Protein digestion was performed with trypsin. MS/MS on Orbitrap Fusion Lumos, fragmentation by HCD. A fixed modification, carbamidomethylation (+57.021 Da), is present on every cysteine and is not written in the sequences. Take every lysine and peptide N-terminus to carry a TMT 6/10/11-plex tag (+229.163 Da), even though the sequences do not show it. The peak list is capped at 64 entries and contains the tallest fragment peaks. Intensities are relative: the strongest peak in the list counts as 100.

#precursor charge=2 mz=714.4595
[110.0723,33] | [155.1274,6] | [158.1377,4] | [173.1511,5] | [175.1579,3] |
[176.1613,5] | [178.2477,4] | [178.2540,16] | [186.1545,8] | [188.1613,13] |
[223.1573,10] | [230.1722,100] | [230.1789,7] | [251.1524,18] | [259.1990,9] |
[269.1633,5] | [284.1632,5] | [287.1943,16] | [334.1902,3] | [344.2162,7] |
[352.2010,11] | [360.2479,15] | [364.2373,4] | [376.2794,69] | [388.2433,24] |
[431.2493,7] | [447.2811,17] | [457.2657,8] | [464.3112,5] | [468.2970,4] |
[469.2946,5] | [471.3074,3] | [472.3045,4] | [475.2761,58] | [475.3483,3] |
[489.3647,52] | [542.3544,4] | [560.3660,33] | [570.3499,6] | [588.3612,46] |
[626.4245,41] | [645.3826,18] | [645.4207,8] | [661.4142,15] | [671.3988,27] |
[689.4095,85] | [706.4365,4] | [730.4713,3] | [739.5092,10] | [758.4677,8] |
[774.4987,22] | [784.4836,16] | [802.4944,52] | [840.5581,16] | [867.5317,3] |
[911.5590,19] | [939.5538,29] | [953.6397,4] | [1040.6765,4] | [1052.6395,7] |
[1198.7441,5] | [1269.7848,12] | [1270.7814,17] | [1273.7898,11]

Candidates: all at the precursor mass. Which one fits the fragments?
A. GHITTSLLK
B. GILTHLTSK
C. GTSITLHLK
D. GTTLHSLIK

GTSITLHLK, choice C.

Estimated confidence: high, 99%
What each peak is:
110.0723: Imm-H
223.1573: LH-CO internal
230.1722: tag ion
251.1524: LH internal
259.1990: a1
287.1943: b1
334.1902: TLH-H2O internal
352.2010: TLH internal
360.2479: a2
364.2373: LHL internal
376.2794: y1
388.2433: b2
447.2811: a3
457.2657: b3-H2O
475.2761: b3
489.3647: y2
560.3660: a4
570.3499: b4-H2O
588.3612: b4
626.4245: y3
661.4142: a5
671.3988: b5-H2O
689.4095: b5
739.5092: y4
774.4987: a6
784.4836: b6-H2O
802.4944: b6
840.5581: y5
911.5590: a7
939.5538: b7
953.6397: y6
1040.6765: y7
1052.6395: b8